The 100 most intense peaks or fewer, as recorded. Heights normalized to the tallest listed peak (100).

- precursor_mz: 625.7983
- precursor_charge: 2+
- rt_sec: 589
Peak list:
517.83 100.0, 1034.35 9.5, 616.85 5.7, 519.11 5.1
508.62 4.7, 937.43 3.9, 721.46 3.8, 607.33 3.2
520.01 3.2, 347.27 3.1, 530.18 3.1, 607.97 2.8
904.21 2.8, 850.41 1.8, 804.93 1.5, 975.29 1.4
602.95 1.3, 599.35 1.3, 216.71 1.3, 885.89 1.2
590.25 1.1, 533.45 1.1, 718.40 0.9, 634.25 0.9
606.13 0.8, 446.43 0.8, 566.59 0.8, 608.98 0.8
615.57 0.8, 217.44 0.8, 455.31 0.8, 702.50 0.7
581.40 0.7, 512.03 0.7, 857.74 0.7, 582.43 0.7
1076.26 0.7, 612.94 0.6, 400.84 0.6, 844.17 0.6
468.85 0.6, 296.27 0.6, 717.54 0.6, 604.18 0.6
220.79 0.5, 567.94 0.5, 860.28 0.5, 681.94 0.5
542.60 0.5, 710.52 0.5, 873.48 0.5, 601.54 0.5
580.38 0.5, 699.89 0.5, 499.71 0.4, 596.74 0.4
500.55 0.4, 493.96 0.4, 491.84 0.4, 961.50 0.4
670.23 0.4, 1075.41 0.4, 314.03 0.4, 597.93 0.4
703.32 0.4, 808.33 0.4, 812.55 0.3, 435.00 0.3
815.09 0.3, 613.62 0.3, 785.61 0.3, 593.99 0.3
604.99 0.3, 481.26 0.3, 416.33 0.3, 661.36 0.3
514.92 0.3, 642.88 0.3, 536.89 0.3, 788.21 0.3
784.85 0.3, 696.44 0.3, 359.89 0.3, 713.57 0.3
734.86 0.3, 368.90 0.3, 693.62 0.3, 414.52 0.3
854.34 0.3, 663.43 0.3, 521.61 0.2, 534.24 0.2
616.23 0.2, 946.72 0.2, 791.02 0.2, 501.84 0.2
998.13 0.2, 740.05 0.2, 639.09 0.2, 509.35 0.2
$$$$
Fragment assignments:
y3+	347.27
y7+	721.46
y9+	937.43
y10+	1034.35
y10++	517.83
b5+	530.18
b9+	904.21
y10-H2O++	508.62
prec-H2O++	616.85
Peptide call: SEPSESTSVATR (confident)
Monoisotopic mass: 1249.5786 Da; Mass error: +2.7 ppm; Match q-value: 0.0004; Source protein: Amino acid/amide ABC transporter substrate-binding protein (HAAT family) (C8U37_106109, A0A2T5IMD8); Species: Trichococcus patagoniensis

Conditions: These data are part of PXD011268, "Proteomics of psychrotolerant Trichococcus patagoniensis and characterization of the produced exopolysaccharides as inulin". Sample organism: Trichococcus patagoniensis. Sample details: strain: DSM 18806T; material: cells; treatment: growth at 30 °C; extract: French press lysate, in-gel tryptic digest; fraction: gel slice b. Protein cleavage by trypsin. Tandem mass spectra were obtained on LTQ Orbitrap by means of CID fragmentation. Fragment m/z values are accurate only to about 0.5.